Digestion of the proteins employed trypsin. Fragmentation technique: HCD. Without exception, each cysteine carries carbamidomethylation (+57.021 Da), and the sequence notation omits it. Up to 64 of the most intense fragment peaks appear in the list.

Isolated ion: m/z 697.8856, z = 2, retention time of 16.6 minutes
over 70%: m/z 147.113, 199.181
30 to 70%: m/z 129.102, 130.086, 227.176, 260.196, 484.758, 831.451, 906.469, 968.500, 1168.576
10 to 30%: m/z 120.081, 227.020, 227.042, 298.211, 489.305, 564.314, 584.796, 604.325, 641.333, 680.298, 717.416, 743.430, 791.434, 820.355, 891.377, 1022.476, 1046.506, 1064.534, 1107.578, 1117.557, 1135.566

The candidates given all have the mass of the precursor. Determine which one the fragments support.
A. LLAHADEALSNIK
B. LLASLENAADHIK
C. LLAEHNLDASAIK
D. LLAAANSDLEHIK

C
Number of matched b and y ions: 8 for A, 8 for B, 18 for C and 8 for D.

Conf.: 99%
Peak assignments: y1-H2O (129.102), y1-NH3 (130.086), y1 (147.113), a2 (199.181), b2 (227.176), y2 (260.196), b3 (298.211), y9(2+) (484.758), y5 (489.305), b5 (564.314), y11(2+) (584.796), y6 (604.325), y12(2+) (641.333), y7 (717.416), b7 (791.434), y8 (831.451), b8 (906.469), y9 (968.500), b10-H2O (1046.506), b10 (1064.534), a11 (1107.578), b11-H2O (1117.557), b11 (1135.566), y11 (1168.576)